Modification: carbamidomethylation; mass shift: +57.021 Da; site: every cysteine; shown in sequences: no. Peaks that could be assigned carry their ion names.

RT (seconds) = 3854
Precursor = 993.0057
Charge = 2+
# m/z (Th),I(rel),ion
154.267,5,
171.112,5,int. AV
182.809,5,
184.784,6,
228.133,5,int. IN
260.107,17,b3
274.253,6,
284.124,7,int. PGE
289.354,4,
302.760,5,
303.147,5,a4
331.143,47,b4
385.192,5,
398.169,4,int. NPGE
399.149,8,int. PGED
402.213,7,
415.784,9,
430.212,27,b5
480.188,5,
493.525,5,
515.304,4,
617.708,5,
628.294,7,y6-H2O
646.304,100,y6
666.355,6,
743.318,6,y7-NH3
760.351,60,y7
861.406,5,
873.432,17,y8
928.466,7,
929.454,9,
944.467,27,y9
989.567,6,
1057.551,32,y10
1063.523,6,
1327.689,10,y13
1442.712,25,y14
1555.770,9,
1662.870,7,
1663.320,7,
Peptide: GAMAVIDGNVLAINPGEDTK
Match confidence: near certain
Mods: none
Intensity explained: 75%
Bonds covered: 10 of 19
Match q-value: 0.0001
Source protein: Protein clueless (clu, A1ZAB5)
Location: 485-504
Protein's organism: Drosophila melanogaster
Residues the ladder does not order: G1-M3, G8-V10, P15-K20

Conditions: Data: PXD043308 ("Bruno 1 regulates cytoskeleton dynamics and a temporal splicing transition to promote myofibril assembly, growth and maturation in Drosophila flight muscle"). The sample comes from Drosophila melanogaster. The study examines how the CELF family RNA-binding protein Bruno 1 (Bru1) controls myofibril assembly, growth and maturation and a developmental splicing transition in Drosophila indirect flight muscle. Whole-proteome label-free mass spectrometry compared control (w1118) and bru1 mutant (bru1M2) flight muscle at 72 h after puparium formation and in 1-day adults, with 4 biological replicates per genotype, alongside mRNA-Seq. Experimental condition: material: flight muscle. Protein cleavage by trypsin. Instrument: Q Exactive HF (fragmentation by HCD).